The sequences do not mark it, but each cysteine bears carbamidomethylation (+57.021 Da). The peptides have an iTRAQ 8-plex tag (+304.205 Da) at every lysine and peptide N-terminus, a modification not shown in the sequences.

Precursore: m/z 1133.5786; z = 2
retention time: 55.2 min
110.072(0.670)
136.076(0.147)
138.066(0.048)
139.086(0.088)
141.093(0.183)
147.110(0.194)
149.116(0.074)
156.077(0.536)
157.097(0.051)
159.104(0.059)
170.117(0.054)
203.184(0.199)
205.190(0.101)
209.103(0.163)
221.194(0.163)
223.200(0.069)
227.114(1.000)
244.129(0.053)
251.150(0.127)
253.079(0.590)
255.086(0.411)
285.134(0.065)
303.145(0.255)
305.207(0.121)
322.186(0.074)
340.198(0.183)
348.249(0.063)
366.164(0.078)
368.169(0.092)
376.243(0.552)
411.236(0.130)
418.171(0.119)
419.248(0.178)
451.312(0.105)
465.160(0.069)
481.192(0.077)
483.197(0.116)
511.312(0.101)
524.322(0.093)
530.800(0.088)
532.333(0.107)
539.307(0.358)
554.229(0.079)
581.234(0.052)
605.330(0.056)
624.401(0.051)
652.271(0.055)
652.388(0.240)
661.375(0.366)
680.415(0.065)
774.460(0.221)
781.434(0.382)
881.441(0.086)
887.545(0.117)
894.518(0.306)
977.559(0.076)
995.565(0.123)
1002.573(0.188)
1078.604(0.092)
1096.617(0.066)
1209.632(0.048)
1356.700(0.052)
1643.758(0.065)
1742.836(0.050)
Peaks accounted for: imm(H) = 110.072 | imm(Y) = 136.076 | int(GV) = 157.097 | y2-H2O = 209.103 | y2 = 227.114 | int(IH) = 251.150 | y3-H2O = 322.186 | y3 = 340.198 | a1 = 348.249 | b1 = 376.243 | y4 = 411.236 | a2 = 511.312 | y5 = 524.322 | b2 = 539.307 | a3 = 624.401 | b3 = 652.388 | y7 = 680.415 | b4 = 781.434 | b5 = 894.518 | b6-H2O = 977.559 | b6 = 995.565 | b7-H2O = 1078.604 | b7 = 1096.617 | b8-H2O = 1209.632 | b9 = 1356.700 | b12 = 1643.758 | b13 = 1742.836
Interpretation: AYIEITTMEDDGVLAIHA (prob. 99%)
Mods: only the fixed ones; Formula: C93[13C]7H160N23[15N]O33S; Theoretical neutral mass: 2265.1506 Da; Precursor mass error: -3.5 ppm; Intensity explained: 49%; Bonds covered: 14 of 17; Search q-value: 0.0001; Residues the ladder does not order: M8-E9, H17-A18

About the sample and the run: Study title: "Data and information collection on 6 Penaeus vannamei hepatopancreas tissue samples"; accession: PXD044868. Taxon: Penaeus vannamei. Recorded for this sample: material: hepatopancreas; treatment: white spot syndrome virus infection; time: 12 h post infection. Proteins were cut into peptides with trypsin. Which instrument? Q Exactive HF.